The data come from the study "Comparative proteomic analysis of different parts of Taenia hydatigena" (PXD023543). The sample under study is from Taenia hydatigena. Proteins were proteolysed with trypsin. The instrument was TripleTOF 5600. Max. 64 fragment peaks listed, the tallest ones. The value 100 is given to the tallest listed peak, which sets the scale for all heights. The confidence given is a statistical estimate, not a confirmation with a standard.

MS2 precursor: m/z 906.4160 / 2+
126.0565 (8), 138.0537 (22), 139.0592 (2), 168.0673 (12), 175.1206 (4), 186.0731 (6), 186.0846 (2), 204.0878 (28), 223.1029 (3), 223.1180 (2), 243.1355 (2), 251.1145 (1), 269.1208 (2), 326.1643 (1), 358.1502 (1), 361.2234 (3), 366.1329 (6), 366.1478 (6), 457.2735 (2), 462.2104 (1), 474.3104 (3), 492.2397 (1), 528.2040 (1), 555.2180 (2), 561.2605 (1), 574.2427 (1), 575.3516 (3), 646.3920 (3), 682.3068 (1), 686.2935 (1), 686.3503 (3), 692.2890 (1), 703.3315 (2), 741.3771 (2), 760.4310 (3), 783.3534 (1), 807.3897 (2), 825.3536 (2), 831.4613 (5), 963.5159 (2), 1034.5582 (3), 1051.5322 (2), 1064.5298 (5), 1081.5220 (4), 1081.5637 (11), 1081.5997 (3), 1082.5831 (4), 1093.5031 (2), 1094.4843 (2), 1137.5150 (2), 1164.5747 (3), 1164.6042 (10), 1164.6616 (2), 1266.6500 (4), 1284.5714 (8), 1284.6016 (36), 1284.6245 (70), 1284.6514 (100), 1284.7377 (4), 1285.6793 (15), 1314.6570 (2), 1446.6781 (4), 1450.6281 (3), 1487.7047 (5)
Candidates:
1) SYAN[Glycan:HexNAc2Hex2]ATLSVR	highly likely
Chemical formula: C74H122N16O36
Calculated mass: 1810.8208 Da
Error: -1.8 ppm
Matched intensity: 47%
Observed mass: 1810.817 Da
Explained peaks: 175.1206 [y1], 361.2234 [y3], 474.3104 [y4], 575.3516 [y5], 646.3920 [y6], 760.4310 [y7], 831.4613 [y8], 457.2735 [y4-NH3], 703.3315 [b7-H2O], 138.0537 [HexNAc fragment], 168.0673 [HexNAc-2H2O], 186.0731 [HexNAc-H2O], 204.0878 [HexNAc], 366.1329 [HexHexNAc], 1081.5637 [Y0], 1284.6514 [Y1], 1487.7047 [Y2]